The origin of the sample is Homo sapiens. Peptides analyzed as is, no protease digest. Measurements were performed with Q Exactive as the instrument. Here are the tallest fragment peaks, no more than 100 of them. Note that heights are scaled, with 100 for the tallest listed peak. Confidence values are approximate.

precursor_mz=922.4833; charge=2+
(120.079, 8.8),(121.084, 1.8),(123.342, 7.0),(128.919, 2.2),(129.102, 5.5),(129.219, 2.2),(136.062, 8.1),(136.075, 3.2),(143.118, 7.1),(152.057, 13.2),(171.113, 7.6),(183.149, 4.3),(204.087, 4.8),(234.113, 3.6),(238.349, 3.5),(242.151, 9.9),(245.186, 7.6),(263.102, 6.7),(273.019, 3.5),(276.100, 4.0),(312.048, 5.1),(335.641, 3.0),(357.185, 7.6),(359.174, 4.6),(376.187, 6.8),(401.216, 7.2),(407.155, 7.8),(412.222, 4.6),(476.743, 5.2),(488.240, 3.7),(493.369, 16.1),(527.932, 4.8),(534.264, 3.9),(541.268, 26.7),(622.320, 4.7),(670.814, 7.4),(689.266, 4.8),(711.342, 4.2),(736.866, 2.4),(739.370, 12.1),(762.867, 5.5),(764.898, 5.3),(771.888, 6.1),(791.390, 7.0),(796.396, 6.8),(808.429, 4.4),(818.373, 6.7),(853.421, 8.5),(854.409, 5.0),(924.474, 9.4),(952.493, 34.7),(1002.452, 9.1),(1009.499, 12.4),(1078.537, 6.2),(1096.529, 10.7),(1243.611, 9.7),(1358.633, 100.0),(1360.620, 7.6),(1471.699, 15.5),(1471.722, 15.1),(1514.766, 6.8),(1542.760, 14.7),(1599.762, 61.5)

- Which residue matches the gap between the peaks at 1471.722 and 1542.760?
  The spacing of 71.038 matches alanine (A), whose residue mass is 71.037.

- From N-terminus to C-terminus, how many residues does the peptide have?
  It contains 19 residues.

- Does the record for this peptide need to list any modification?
  No reportable modification.

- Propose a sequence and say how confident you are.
  REAPSPTGGVGSFDIAGLL
How sure: confident

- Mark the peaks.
  F immonium 120.079 | internal GL-28 143.118 | internal GL 171.113 | internal IAG 242.151 | y2 245.186 | internal FD 263.102 | b3 357.185 | internal FDI 376.187 | internal GSFD 407.155 | b10^2+ 476.743 | b5 541.268 | b14-18^2+ 670.814 | b7 739.370 | b16-18^2+ 762.867 | b16^2+ 771.888 | b17-18^2+ 791.390 | b8 796.396 | b9 853.421 | b10 952.493 | b11 1009.499 | b12-18 1078.537 | b12 1096.529 | b13 1243.611 | b14 1358.633 | b15 1471.722 | a16 1514.766 | b16 1542.760 | b17 1599.762

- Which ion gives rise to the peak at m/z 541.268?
  m/z 541.268 is labelled b5, which refers to the first 5 residues (REAPS), charge 1+.

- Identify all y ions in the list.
  y2.

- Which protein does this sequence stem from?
  Small glutamine-rich tetratricopeptide repeat-containing protein alpha (SGTA, O43765), residues 207 to 225.